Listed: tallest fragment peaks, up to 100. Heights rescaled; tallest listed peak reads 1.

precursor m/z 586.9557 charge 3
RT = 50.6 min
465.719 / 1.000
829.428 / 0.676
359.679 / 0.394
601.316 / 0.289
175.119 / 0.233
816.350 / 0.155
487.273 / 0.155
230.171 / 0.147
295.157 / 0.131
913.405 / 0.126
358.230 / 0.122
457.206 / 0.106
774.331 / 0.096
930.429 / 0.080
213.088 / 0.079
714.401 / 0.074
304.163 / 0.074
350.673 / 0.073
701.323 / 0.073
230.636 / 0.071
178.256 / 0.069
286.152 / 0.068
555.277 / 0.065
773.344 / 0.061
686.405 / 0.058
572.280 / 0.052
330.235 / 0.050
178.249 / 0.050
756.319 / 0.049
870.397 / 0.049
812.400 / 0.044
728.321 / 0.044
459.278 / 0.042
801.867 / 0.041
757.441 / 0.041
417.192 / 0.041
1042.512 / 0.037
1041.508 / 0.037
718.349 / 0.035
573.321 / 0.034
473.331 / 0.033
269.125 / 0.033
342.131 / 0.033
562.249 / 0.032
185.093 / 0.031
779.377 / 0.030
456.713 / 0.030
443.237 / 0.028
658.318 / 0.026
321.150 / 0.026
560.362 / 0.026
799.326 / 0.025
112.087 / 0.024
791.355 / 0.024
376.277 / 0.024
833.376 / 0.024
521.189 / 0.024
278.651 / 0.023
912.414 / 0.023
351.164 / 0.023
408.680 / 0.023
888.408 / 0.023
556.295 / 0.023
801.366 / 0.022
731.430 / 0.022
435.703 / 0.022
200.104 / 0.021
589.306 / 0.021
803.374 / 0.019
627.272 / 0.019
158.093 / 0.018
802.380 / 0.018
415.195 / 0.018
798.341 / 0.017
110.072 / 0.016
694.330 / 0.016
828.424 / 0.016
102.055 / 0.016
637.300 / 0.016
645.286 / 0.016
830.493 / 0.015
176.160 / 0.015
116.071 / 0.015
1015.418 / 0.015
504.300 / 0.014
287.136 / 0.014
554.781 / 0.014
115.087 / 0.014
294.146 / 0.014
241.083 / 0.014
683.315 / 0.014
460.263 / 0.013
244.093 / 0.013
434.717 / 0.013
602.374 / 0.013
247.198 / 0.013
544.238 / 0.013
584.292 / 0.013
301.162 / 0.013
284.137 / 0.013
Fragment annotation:
Imm-E 102.055
Imm-R-NH3 112.087
y1-NH3 158.093
y1 175.119
internal DP-CO 185.093
internal DP 213.088
intact tag 230.171
y3(2+) 230.636
internal EN 244.093
y2-H2O 286.152
y2-NH3 287.136
y4(2+) 295.157
y2 304.163
a1 330.235
internal PDE 342.131
y5-H2O(2+) 350.673
y5-NH3(2+) 351.164
b1 358.230
y5(2+) 359.679
y6-NH3(2+) 408.680
internal EER 415.195
y6(2+) 417.192
y3-NH3 443.237
y7-H2O(2+) 456.713
y7-NH3(2+) 457.206
a2 459.278
y3 460.263
y7(2+) 465.719
b2 487.273
internal EERE 544.238
y4-NH3 572.280
a3 573.321
b3-NH3 584.292
y4 589.306
b3 601.316
internal PDEER 627.272
a4 686.405
y11(2+) 701.323
b4 714.401
y5 718.349
internal PDEERE 756.319
b5-NH3 812.400
y6-NH3 816.350
b5 829.428
y6 833.376
y7-H2O 912.414
y7-NH3 913.405
y7 930.429
b7 1041.508
b7+i 1042.512
Likeliest peptide: [+229.1629]-QENLDPDEERER
Conf.: 0.99
Theoretical neutral mass: 1757.8383 Da
Precursor error: +4.0 ppm
Intensity explained: 79%
Bond coverage: 11 of 11
Observed mass: 1757.845 Da
Stretches of unproven order: none

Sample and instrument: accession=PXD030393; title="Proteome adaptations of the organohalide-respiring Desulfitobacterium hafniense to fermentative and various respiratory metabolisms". The material is from Desulfitobacterium hafniense DCB-2. Enzyme: trypsin. Instrument = Orbitrap Fusion Lumos; fragmentation = HCD.